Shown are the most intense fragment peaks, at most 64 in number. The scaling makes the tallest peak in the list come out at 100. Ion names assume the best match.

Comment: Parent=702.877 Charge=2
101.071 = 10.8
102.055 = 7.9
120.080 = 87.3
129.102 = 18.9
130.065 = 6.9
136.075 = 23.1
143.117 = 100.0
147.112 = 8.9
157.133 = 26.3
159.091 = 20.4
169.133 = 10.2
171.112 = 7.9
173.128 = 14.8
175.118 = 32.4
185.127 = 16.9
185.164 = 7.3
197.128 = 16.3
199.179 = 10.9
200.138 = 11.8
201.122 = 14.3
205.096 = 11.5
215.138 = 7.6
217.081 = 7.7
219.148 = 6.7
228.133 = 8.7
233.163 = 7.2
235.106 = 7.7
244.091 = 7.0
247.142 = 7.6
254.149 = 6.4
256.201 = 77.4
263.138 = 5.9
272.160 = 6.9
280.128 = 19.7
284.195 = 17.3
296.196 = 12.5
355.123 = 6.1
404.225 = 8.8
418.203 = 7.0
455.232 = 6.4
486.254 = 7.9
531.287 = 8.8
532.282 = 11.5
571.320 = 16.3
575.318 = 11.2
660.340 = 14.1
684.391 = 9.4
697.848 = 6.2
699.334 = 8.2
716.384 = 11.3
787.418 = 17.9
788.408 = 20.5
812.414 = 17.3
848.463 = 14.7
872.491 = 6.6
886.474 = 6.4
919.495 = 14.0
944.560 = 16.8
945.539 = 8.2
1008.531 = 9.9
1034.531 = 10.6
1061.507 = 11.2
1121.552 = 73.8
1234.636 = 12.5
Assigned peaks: y(1) = 175.12, y(3) = 418.20, y(4) = 531.29, y(7) = 848.46, y(8) = 919.50, y(9) = 1034.53, y(10) = 1121.55, y(11) = 1234.64, b(1) = 171.11, b(2) = 284.20, b(4) = 486.25, a(1) = 143.12, a(2) = 256.20, internal LS-CO = 173.13, internal IN-CO = 200.14, internal LS = 201.12, internal FG = 205.10, internal IN = 228.13, internal NE = 244.09, imm(E) = 102.06, imm(F) = 120.08
Candidate sequences:
  [Carbamidomethyl]-ILSDAFGLINER | 80%
Measured neutral mass: 1403.739 Da

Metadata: Conditions of this sample: organism: Synechococcus; treatment: cyanophage infection. Cleavage enzyme: trypsin. The spectra come from Q Exactive, and fragmentation was by HCD.